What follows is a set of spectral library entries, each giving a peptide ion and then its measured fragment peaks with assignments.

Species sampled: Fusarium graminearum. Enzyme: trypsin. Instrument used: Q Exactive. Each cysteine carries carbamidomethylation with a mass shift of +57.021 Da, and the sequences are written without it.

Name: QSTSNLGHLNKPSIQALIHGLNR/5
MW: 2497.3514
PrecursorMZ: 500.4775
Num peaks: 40
175.1193 12 y1
185.0923 8 internal PS
195.0886 15 internal GH
199.0722 7 b2-NH3
202.0825 12 internal SN
226.1194 9
251.1503 9 internal HL
289.1614 8 y2
298.6673 58 y5++
308.1718 12 internal LGH
313.1874 9 internal KPS
402.2469 11 y3
404.1926 10 b8-H2O++
422.2154 8 internal NLGH
440.2579 12 y12+++
447.2726 10 y8++
459.2683 100 y4
493.2751 10
496.0414 8
496.2958 10
497.0782 23 prec-NH3^5
497.2773 18 prec-NH3^5 iso1
497.4753 13 prec-NH3^5 iso2
502.2899 12
502.7928 23 y9-NH3++
524.8036 10
542.3054 7
546.8118 8
567.8420 9 y10++
596.3285 85 y5
611.3582 9 y11++
611.8582 9 y11++ iso1
623.3646 12 y17+++
623.6942 21 y17+++ iso1
659.8858 38 y12++
670.3071 13
709.4118 44 y6
822.4993 23 y7
893.5316 30 y8
1021.5955 18 y9
Confidence: secure

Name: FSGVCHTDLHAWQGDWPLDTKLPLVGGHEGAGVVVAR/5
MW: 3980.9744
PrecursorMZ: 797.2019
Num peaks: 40
326.1716 12 internal PLD
363.2034 8
444.2955 9 y4
497.7765 9 y10++
554.7976 8 y12++
555.3126 13 internal PLDTK
563.7592 8
568.2390 7
577.7601 11 b10++
600.3841 14 y6
604.3350 19 y13++
613.2780 15 b11++
668.3964 8 internal PLDTKL
695.7308 12 y21+++
700.4203 16
709.4005 100 y15++
728.4433 40 y8
757.7600 9 y22+++
765.9423 24 y16++
770.3466 8 b13++
794.4030 7
829.9859 8 y17++
850.0751 8
852.4535 7
856.3694 33 b15++
857.5046 20
858.4886 11
880.5162 6 y18++
904.3606 15 b8
912.5707 9
935.4160 8
938.0305 9 y19++
949.4095 23 b16++
994.5480 7 y10
1017.4474 10 b9
1043.1006 12 y21++
1108.5907 26 y12
1111.9982 11 b19++
1154.5162 7 b10
1417.7921 21 y15
Confidence: secure